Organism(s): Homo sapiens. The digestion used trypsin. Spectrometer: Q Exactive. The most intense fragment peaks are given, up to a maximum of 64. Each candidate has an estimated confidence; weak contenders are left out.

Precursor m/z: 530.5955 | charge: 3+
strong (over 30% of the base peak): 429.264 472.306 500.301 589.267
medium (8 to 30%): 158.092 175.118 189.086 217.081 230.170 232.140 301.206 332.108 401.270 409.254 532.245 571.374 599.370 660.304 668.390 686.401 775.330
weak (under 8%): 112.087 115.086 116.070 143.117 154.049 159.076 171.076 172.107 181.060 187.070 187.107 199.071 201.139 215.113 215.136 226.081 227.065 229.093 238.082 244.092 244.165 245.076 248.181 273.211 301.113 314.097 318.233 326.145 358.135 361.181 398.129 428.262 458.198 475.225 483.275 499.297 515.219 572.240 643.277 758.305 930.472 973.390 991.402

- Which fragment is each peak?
  112.09 (immonium R-17), 158.09 (y1-17), 159.08 (int DA-28), 175.12 (y1), 187.07 (int DA), 187.11 (int VS), 189.09 (int SE-28), 199.07 (int SE-18), 215.11 (y2-17), 217.08 (int SE), 226.08 (int NE-18), 227.07 (int ED-18), 229.09 (int GGN), 230.17 (whole tag), 232.14 (y2), 244.09 (int NE), 245.08 (int ED), 273.21 (a1), 301.11 (int GNE), 301.21 (b1), 314.10 (int SED-18), 332.11 (int SED), 358.14 (int GGNE), 361.18 (y3), 401.27 (a2), 429.26 (b2), 458.20 (y4-17), 472.31 (a3), 475.23 (y4), 483.28 (b3-17), 500.30 (b3), 515.22 (y5-17), 532.25 (y5), 571.37 (a4), 572.24 (y6-17), 589.27 (y6), 599.37 (b4), 643.28 (y7-17), 660.30 (y7), 668.39 (b5-18), 686.40 (b5), 758.31 (y8-17), 775.33 (y8), 930.47 (b7), 973.39 (y10-18), 991.40 (y10)

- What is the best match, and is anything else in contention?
  (tmt)-AQAVSEDAGGNEGR (99%)

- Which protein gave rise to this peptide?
  Eukaryotic translation initiation factor 3 subunit B (EIF3B, P55884), residues 121 to 134.

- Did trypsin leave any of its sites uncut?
  No site was missed.